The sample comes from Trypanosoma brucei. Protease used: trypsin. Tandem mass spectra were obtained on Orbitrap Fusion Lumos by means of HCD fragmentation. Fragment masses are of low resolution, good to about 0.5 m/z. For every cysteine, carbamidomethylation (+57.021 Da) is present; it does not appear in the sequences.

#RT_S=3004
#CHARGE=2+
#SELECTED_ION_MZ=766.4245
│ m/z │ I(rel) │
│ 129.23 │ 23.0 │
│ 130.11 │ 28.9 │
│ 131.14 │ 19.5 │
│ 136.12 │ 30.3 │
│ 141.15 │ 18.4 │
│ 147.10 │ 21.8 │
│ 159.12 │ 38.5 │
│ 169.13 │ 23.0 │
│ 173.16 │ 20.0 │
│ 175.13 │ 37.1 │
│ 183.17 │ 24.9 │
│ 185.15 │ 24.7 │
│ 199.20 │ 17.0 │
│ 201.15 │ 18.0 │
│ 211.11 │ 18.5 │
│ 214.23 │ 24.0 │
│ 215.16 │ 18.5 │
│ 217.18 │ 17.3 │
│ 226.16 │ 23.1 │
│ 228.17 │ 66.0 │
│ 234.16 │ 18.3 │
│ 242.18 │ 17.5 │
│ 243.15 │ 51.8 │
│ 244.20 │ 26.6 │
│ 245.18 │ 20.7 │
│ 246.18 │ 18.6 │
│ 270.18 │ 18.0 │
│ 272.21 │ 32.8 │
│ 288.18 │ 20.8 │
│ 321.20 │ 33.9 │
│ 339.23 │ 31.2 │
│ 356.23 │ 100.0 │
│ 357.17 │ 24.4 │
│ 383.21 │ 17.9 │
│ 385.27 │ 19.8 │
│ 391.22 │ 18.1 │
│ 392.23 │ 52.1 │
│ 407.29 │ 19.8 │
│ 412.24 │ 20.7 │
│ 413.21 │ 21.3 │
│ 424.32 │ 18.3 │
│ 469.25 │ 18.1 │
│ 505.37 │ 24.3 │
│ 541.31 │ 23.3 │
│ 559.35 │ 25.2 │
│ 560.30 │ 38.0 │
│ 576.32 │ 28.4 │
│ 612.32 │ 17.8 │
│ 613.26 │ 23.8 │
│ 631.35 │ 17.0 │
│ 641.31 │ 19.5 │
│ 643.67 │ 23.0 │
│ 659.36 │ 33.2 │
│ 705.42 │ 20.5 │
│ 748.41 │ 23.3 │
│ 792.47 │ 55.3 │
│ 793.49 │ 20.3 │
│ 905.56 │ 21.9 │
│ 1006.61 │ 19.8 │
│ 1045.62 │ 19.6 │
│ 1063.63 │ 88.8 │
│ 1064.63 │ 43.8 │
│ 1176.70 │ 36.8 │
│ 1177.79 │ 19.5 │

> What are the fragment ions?
y1-18 = 129.23; y1-17 = 130.11; y1 = 147.10; b2-17 = 211.11; y2-17 = 217.18; b2 = 228.17; y2 = 234.16; y3 = 321.20; b3-17 = 339.23; b3 = 356.23; b3+i = 357.17; y4 = 392.23; b4 = 469.25; y5 = 505.37; y6-17 = 559.35; y6 = 576.32; y7 = 705.42; y8 = 792.47; y8+i = 793.49; y9 = 905.56; y10 = 1006.61; y11-18 = 1045.62; y11 = 1063.63; y11+i = 1064.63; y12 = 1176.70; y12+i = 1177.79

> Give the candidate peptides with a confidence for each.
INQIGTISEAIASSK
Certainty: firm

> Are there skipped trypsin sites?
No site was missed.

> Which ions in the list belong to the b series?
b2, b3 and b4.

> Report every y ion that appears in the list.
y1, y2, y3, y4, y5, y6, y7, y8, y9, y10, y11 and y12.